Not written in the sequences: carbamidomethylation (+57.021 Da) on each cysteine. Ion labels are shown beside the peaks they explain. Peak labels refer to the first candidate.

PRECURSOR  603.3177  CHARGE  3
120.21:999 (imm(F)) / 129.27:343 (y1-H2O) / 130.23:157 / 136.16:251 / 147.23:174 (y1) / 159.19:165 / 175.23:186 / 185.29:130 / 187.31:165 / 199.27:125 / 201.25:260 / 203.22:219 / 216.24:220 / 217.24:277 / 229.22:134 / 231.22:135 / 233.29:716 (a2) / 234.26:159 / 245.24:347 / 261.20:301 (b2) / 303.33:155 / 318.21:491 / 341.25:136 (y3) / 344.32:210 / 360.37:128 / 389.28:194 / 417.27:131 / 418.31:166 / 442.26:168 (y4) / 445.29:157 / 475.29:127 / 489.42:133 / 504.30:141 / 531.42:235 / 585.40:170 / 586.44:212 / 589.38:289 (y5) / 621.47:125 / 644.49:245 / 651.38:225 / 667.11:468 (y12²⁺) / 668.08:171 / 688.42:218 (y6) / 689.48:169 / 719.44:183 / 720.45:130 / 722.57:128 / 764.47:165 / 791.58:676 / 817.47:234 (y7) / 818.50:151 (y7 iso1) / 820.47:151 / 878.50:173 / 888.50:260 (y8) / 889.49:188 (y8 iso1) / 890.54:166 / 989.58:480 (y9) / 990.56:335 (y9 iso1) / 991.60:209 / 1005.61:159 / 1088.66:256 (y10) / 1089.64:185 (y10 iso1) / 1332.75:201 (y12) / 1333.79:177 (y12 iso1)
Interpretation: FLSQPFVTAEVFTGHK
Confidence: firm, 99%
PTMs: none; Elemental formula: C86H126N20O23; Matched intensity: 42%; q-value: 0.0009; From protein: ATP synthase subunit beta (A0A913WY50); Species: Exaiptasia diaphana; Precursor neutral mass: 1806.931 Da; Residues the ladder does not order: F1-L2, S3-Q4, P5-F6, G14-H15

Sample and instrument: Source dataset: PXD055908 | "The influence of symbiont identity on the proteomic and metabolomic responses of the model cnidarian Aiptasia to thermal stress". The sample was sourced from Exaiptasia diaphana. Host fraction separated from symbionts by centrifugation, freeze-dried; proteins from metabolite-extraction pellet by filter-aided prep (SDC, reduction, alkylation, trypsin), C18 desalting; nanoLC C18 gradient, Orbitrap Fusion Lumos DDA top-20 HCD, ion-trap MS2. Experimental condition: material: host tissue fraction (symbionts removed). Cleavage enzyme: trypsin. For these measurements the instrument was Orbitrap Fusion Lumos and fragmentation was done by HCD. Fragment m/z values are accurate only to about 0.5.